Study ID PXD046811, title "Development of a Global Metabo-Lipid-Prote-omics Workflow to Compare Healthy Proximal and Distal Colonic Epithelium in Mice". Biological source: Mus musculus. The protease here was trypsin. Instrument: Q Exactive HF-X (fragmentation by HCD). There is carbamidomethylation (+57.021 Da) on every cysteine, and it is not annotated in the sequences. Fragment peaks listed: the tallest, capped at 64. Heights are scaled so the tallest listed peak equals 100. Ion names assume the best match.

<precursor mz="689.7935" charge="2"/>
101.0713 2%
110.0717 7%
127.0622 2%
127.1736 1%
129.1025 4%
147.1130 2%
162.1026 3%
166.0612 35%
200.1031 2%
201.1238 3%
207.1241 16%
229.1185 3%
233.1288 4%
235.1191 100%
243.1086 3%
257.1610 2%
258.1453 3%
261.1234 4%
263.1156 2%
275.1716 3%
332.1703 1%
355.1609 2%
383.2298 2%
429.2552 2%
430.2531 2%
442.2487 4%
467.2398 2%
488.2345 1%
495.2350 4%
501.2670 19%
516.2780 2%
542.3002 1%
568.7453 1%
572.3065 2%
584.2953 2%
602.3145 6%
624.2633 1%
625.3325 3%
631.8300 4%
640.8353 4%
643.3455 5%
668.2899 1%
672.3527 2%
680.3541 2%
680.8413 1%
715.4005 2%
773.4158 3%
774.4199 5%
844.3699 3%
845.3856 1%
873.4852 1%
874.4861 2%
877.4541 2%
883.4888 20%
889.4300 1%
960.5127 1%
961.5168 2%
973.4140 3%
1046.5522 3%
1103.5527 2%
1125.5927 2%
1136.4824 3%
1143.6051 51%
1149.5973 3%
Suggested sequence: no peptide assigned
Neutral mass: 1377.572 Da